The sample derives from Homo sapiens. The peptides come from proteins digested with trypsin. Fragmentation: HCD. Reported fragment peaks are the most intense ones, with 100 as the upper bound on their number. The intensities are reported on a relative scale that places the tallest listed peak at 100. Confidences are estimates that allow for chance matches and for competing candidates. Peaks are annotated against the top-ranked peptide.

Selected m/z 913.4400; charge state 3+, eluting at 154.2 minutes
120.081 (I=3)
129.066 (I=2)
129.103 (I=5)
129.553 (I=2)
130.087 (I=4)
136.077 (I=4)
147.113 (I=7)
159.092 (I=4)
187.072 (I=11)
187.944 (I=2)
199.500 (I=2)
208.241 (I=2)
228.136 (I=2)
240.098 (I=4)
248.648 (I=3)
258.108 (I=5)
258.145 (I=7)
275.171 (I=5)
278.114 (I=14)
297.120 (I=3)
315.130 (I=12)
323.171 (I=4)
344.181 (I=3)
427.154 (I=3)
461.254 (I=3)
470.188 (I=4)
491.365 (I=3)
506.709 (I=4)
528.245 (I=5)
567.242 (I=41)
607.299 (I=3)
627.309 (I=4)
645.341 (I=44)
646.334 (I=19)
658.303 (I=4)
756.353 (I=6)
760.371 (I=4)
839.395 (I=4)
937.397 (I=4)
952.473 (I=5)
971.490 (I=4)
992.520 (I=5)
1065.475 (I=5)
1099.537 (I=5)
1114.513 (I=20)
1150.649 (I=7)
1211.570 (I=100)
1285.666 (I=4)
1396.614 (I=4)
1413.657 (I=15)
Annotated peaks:
147.113,y1 +K
275.171,y2 +Q
461.254,y3 +W
645.341,y5 +PS
323.171,y5^2
760.371,y6 +D
1114.513,y9 +PQE
1211.570,y10 +P
228.136,b3 +VGA
528.245,b6 +NGE
627.309,b7 +V
756.353,b8 +E
1099.537,b11 +TLE
1413.657,b14 +QGE
130.087,y1-NH3
258.145,y2-NH3
839.395,b9-H2O
952.473,b10-H2O
1396.614,b14-NH3
129.103,a2
129.066,GA internal
187.072,GE internal
240.098,EQ-H2O internal
258.108,EQ internal
297.120,EQG-H2O internal
315.130,EQG internal
344.181,ETL internal
470.188,PQED internal
567.242,PPQED internal
159.092,W immonium
Candidate: VGANGEVETLEQGELPPQEDPSWQK as its M+1 isotope
Probability: 90%
Mods: none
Monoisotopic mass: 2736.2879 Da
Source protein: Transcriptional repressor CTCF (CTCF, P49711)
Residues: 169-193